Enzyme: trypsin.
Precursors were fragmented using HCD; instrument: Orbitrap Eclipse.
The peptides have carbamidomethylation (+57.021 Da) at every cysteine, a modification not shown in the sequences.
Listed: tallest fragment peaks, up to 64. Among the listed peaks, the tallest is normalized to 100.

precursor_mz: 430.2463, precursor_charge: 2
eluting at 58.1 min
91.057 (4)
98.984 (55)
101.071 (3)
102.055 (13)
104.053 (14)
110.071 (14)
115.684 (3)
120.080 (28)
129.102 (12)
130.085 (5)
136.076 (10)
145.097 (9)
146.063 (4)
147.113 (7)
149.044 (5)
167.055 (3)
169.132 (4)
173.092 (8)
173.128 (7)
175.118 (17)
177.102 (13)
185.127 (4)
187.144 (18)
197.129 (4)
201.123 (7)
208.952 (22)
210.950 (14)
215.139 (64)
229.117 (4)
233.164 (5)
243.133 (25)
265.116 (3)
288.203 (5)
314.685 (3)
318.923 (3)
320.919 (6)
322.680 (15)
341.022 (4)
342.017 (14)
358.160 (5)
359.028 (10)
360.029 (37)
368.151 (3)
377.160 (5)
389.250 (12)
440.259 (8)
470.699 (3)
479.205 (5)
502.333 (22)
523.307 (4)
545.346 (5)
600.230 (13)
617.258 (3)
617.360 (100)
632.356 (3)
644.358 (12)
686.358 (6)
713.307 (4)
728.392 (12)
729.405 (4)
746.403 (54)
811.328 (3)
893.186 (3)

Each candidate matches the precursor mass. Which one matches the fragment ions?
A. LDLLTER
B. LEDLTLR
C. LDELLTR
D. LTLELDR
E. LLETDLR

B = LEDLTLR. Ion matches (b and y): 3 for A, 8 for B, 6 for C, 3 for D and 3 for E.

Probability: 0.99
Peak labels: 175.12 y1+; 288.20 y2+; 389.25 y3+; 502.33 y4+; 617.36 y5+; 746.40 y6+; 243.13 b2+; 358.16 b3+; 728.39 y6-H2O+; 215.14 a2+; 102.06 immonium E